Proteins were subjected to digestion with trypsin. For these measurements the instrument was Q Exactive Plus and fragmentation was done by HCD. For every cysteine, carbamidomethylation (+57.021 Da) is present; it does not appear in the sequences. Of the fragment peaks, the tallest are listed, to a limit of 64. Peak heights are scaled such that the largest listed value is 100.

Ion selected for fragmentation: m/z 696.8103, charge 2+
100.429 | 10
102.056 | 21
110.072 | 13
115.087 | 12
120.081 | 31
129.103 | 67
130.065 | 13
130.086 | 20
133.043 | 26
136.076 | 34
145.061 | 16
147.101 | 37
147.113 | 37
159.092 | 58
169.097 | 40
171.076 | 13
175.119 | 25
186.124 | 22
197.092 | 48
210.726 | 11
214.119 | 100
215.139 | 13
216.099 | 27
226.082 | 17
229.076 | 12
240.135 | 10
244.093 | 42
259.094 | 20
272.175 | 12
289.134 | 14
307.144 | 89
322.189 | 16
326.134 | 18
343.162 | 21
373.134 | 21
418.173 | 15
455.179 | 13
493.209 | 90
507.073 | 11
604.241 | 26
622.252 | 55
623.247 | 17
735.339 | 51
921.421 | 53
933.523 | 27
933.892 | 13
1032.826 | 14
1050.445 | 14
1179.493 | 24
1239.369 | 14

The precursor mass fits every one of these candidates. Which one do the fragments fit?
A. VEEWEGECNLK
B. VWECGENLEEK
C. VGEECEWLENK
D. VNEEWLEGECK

VNEEWLEGECK, listed as D.

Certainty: 99%
Fragment assignments: y1 at 147.113, y2 at 307.144, y4 at 493.209, y5 at 622.252, y6 at 735.339, y7 at 921.421, y9 at 1179.493, b2 at 214.119, b3 at 343.162, y1-H2O at 129.103, y1-NH3 at 130.086, y2-H2O at 289.134, y3-H2O at 418.173, y5-H2O at 604.241, b2-NH3 at 197.092, b3-NH3 at 326.134, b4-NH3 at 455.179, a2 at 186.124, internal NE-CO at 216.099, internal NE-H2O at 226.082, internal NE at 244.093, internal EE at 259.094, internal NEE at 373.134, E immonium at 102.056, C(cam) immonium at 133.043, W immonium at 159.092, y5+i at 623.247